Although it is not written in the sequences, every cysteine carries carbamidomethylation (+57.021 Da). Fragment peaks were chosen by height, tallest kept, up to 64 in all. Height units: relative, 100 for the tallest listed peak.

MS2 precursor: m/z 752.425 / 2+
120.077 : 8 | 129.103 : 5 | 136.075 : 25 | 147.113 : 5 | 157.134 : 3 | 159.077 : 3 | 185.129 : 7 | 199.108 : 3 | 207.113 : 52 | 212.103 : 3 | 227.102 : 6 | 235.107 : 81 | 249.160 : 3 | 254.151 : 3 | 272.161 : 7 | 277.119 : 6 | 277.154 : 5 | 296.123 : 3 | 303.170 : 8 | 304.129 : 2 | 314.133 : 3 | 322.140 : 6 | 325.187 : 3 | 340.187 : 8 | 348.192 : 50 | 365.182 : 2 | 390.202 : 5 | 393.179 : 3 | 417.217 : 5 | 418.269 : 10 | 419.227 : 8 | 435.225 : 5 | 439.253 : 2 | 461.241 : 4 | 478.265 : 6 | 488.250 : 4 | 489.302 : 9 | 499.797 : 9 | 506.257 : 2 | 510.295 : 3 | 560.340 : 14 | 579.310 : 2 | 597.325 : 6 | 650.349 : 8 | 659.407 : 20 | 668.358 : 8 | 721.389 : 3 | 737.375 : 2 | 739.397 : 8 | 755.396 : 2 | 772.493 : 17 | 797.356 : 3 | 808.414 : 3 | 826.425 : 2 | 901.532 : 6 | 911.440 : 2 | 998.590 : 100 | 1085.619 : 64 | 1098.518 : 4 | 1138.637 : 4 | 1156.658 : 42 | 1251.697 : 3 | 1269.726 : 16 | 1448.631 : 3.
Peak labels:
129.103: y1-H2O
136.075: imm Y
147.113: y1
157.134: internal-LA-CO
159.077: internal-AS
185.129: internal-LA
199.108: internal-PE-CO
207.113: a2
227.102: internal-PE
235.107: b2
249.160: internal-YL-CO
254.151: internal-LAS-H2O
272.161: internal-LAS
277.154: internal-YL
296.123: internal-SPE-H2O
314.133: internal-SPE
340.187: internal-PEI
348.192: b3
418.269: y4
419.227: b4
435.225: internal-YLAS
439.253: internal-PEIV
478.265: a5
488.250: b5-H2O
489.302: y5
499.797: y10(2+)
506.257: b5
510.295: internal-PEIVA
560.340: y6
659.407: y7
772.493: y8
901.532: y9
998.590: y10
1085.619: y11
1138.637: y12-H2O
1156.658: y12
Assignment: AYLASPEIVAASALK - 0.99
Elemental formula: C69H114N16O21 | Intensity explained: 82% | Bond coverage: 11 of 14 | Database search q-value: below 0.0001 | From protein: Homoaconitase, mitochondrial (SMACR_05116, A0A8S8ZMY5) | Protein's organism: Sordaria macrospora | Observed mass: 1502.835 Da | Order taken from the database: A1-Y2, S12-L14

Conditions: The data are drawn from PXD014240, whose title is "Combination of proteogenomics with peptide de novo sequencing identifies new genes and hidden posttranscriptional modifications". Species: Sordaria macrospora. Conditions of this sample: strain: R19027 (wild type); genotype: wild type; genome: PRJNA391581; material: mycelium; time: 7 days; medium: BMM liquid medium; method: trypsin digestion, pH 8. Proteolytic enzyme: trypsin.